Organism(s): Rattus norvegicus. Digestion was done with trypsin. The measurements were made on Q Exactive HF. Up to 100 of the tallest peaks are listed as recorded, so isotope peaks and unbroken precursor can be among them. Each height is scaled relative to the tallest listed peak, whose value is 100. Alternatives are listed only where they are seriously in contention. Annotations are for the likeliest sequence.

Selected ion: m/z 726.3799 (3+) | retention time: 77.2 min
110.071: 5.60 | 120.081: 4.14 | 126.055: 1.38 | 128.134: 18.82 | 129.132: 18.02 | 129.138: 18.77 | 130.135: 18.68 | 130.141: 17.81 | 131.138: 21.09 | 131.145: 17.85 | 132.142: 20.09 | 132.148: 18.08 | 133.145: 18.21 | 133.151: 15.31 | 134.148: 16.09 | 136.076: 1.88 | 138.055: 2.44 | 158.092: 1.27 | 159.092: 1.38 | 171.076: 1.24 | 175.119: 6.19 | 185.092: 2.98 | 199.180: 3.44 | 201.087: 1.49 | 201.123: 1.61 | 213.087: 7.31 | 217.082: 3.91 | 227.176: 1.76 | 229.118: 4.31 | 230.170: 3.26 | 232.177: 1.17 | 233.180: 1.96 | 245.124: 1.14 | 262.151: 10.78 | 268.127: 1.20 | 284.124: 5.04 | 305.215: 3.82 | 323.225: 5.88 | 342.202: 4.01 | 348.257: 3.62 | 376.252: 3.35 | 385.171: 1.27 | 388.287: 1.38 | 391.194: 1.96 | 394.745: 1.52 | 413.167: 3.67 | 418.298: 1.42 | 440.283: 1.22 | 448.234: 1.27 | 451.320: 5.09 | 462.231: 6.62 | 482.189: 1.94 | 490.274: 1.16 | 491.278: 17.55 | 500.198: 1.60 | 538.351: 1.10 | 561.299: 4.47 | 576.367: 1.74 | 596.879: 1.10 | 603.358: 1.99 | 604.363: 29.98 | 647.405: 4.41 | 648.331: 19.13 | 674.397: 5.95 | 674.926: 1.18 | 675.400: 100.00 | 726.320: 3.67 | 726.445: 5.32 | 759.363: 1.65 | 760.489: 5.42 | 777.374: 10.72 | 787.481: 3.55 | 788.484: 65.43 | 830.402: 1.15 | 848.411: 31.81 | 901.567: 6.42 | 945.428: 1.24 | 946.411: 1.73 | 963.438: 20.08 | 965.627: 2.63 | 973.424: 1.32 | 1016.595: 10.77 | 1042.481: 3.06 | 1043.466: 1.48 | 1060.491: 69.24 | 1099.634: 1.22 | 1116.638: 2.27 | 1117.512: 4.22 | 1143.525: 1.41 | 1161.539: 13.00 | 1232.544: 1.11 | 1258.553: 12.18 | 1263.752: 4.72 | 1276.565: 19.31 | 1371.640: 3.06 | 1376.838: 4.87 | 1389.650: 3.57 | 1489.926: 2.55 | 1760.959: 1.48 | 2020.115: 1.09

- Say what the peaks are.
  175.119	y1 +R
262.151	y2 +S
391.194	y3 +E
462.231	y4 +A
561.299	y5 +V
648.331	y6 +S
777.374	y7 +E
848.411	y8 +A
963.438	y9 +D
1060.491	y10 +P
1161.539	y11 +T
1276.565	y12 +D
1389.650	y13 +I
376.252	b1 +(tmtpro)-A
491.278	b2 +D
604.363	b3 +L
675.400	b4 +A
788.484	b5 +L
901.567	b6 +I
1016.595	b7 +D
158.092	y1-NH3
245.124	y2-NH3
759.363	y7-H2O
830.402	y8-H2O
945.428	y9-H2O
946.411	y9-NH3
1042.481	y10-H2O
1043.466	y10-NH3
1143.525	y11-H2O
1258.553	y12-H2O
1371.640	y13-H2O
1099.634	b8-H2O
348.257	a1
576.367	a3
647.405	a4
760.489	a5
185.092	int PD-CO
199.180	int LI-CO
201.087	int AE
201.123	int DL-CO
213.087	int PD
217.082	int DT
227.176	int LI
229.118	int DL
284.124	int PDA
342.202	int LID
385.171	int TPDA
413.167	int PDAE
500.198	int PDAES
305.215	tag ion
128.134	reporter ion
129.132	reporter ion
129.138	reporter ion
130.135	reporter ion
130.141	reporter ion
131.138	reporter ion
131.145	reporter ion
132.142	reporter ion
132.148	reporter ion
133.145	reporter ion
133.151	reporter ion
134.148	reporter ion

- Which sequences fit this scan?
  (tmtpro)-ADLALIDTPDAESVAESR
Conf.: very high

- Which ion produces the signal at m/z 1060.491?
  m/z 1060.491 represents y10, namely the last 10 residues (PDAESVAESR), charge 1+.

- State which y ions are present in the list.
  y1, y2, y3, y4, y5, y6, y7, y8, y9, y10, y11, y12 and y13.

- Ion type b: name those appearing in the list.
  b1, b2, b3, b4, b5, b6 and b7.